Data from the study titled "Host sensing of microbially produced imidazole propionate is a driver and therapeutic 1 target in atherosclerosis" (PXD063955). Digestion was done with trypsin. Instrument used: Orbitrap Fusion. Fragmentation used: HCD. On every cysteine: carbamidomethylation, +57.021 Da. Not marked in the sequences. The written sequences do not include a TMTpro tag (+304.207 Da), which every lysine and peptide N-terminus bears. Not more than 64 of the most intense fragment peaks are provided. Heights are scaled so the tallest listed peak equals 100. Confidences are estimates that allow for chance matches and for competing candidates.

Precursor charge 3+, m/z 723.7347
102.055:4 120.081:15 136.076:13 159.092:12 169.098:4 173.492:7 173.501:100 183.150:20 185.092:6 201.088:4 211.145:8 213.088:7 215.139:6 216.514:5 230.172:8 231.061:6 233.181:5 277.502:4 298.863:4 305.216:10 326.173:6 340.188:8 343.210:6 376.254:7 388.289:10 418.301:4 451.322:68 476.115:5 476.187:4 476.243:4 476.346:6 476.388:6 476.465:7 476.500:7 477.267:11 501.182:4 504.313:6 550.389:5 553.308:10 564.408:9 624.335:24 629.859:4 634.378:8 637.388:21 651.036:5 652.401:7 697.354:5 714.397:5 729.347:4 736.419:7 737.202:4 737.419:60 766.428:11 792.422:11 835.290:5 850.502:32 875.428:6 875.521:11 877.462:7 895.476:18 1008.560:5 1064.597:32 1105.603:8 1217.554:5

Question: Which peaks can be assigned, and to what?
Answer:
y1 451.322
b4 737.419
b5 850.502
b7 1064.597
b3 624.335
y3 637.388
internal PI-CO 183.150
y5 895.476
imm F 120.081
y4 766.428
b2 477.267
y7^2 553.308
cleaved tag 305.216
internal PI 211.145
y7 1105.603
internal PIE 340.188
internal DP 213.088
y5-H2O 877.462
internal DP-CO 185.092
internal DPI 326.173
y6 1008.560
imm E 102.055

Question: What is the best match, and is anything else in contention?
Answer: GDFLIVDPIEEGEK (99%)